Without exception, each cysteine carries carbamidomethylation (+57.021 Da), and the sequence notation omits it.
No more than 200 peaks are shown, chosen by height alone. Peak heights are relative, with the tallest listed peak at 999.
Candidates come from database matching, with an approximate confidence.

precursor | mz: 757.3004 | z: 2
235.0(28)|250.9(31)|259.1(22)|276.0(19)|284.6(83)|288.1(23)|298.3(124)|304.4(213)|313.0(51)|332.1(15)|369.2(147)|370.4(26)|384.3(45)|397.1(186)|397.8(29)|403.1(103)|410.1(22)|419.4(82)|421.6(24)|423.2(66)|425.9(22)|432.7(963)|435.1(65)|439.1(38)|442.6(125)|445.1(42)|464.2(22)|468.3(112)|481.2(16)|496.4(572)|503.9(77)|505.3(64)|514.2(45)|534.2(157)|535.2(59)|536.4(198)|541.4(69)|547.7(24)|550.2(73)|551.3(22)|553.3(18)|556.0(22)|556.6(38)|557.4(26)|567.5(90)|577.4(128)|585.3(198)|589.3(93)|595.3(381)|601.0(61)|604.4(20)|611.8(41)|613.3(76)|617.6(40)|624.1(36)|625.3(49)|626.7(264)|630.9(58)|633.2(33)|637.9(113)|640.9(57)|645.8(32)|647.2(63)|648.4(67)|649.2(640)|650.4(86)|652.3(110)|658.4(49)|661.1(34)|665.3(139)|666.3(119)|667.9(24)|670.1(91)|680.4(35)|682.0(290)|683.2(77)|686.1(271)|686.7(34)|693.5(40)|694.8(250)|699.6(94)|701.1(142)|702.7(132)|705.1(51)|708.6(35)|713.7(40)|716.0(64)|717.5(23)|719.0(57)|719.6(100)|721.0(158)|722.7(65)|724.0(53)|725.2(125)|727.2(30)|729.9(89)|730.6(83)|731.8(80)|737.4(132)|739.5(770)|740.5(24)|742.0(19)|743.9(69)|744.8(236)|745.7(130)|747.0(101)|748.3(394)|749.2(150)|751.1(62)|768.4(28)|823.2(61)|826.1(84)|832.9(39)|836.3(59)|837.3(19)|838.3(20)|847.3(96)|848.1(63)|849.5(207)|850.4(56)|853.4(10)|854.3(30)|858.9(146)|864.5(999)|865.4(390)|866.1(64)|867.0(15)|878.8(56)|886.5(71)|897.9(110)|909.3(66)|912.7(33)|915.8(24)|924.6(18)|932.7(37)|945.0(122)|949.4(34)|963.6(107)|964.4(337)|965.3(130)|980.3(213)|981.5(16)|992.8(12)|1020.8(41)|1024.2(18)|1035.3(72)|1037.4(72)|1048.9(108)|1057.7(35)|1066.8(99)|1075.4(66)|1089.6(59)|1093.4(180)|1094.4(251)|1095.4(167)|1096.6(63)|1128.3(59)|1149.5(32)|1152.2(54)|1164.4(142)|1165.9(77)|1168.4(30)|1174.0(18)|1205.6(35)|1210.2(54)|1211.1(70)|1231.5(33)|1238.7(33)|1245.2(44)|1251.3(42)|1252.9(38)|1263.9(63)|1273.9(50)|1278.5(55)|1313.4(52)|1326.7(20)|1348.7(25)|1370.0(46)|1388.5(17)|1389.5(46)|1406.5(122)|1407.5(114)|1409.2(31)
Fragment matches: 304.4 is y2+; 419.4 is y3+; 534.2 is y4+; 649.2 is y5+; 849.5 is y7+; 964.4 is y8+; 1093.4 is y9+; 1164.4 is y10+; 550.2 is b5+; 665.3 is b6+; 980.3 is b9+; 1075.4 is y9-H2O+; 332.1 is b3-H2O+; 403.1 is b4-H2O+; 647.2 is b6-H2O+; 847.3 is b8-H2O+; 235.0 is a2+; 535.2 is y4+ iso1; 551.3 is b5+ iso1; 850.4 is y7+ iso1; 965.3 is y8+ iso1
Putative IDs: {"FDSAEDTVDDDER": "99%"}
PTMs: none
Theoretical neutral mass: 1512.5852 Da
Bond coverage: 8 of 12
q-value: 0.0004
Species: Ceratopteris richardii
Neutral mass: 1512.586 Da
Stretches of unproven order: F1-S3, T7-V8, E12-R13

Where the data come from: The sample material stems from Ceratopteris richardii. Recorded for this sample: run type: fraction series; material: frond extract; extract: native extract, size exclusion chromatography. The protease used was trypsin. Instrument = Orbitrap Fusion. Fragment tolerance: 0.5 m/z.